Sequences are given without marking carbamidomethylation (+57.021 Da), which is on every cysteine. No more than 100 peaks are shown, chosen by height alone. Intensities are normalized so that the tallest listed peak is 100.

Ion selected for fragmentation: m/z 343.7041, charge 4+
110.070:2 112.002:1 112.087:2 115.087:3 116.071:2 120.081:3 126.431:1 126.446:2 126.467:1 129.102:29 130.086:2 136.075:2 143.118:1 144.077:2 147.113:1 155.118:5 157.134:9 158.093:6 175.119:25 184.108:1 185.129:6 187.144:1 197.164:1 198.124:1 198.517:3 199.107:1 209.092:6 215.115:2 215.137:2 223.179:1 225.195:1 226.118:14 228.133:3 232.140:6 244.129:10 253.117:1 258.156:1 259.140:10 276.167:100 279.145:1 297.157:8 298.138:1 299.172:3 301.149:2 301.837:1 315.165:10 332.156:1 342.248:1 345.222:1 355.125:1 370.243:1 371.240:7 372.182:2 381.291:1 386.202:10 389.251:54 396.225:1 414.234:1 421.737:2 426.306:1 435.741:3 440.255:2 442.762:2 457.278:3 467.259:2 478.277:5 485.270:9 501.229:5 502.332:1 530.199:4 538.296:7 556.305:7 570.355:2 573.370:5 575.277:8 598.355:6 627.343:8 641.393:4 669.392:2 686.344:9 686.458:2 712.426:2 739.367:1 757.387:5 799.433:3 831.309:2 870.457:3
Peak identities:
175.119 y1 +R
276.167 y2 +T
389.251 y3 +I
502.332 y4 +L
573.370 y5 +A
686.458 y6 +L
244.129 b2 +DK
315.165 b3 +A
386.202 b4 +A
501.229 b5 +N[Deamidated]
686.344 b7 +GK
799.433 b8 +L
870.457 b9 +A
435.741 b9 2+
158.093 y1-NH3
258.156 y2-H2O
259.140 y2-NH3
371.240 y3-H2O
226.118 b2-H2O
297.157 b3-H2O
298.138 b3-NH3
157.134 int(LA-CO)
185.129 int(LA)
187.144 int(IT-CO)
215.137 int(IT)
301.149 int(N[Deamidated]GK)
370.243 int(GKLA)
414.234 int(N[Deamidated]GKL)
426.306 int(KLAL)
112.087 immonium R-NH3
Call: DKAAN[Deamidated]GKLALITR
Assignment confidence: 0.98
Mods: deamidation on N5
Chemical formula: C59H106N18O19
Precursor mass error: -0.6 ppm
Cleavages seen: 10 of 12
From protein: Superoxide dismutase (SMACR_05700, A0A8S8ZSY2)
Position in protein: 164-176
Measured neutral mass: 1370.787 Da

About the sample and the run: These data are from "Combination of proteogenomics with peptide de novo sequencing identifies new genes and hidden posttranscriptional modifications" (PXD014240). This sample is of Sordaria macrospora origin. Conditions of this sample: strain: R19027 (wild type); genotype: wild type; genome: PRJNA391581; material: mycelium; time: 7 days; medium: BMM liquid medium; method: trypsin digestion, pH 8. Proteolytic enzyme: trypsin.